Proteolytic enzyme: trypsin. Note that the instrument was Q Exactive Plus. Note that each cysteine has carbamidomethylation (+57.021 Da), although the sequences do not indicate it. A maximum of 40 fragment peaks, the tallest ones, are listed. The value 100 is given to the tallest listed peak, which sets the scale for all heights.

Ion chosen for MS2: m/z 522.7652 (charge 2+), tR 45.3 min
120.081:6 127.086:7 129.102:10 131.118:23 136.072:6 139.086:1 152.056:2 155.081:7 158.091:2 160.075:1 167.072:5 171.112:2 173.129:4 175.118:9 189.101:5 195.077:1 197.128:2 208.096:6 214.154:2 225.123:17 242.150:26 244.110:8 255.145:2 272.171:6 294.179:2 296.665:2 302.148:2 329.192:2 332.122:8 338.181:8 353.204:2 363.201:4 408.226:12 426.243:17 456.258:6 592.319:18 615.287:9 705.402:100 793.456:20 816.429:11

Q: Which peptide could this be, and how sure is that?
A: LQLS(ph)PPGPR (0.99)

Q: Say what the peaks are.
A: 175.118: y1 +R | 272.171: y2 +P | 329.192: y3 +G | 426.243: y4 +P | 242.150: b2 +LQ | 158.091: y1-NH3 | 255.145: y2-NH3 | 592.319: y6-H3PO4 | 296.665: y6-H3PO4 2+ | 705.402: y7-H3PO4 | 353.204: y7-H3PO4 2+ | 225.123: b2-NH3 | 214.154: a2 | 127.086: PG-CO internal | 155.081: PG internal

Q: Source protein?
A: Formin-binding protein 4 (FNBP4, Q8N3X1), residues 15 to 23.

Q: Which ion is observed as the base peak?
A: It is y7-H3PO4 at m/z 705.402: the last 7 residues (LSPPGPR), charge 1+ after loss of phosphoric acid.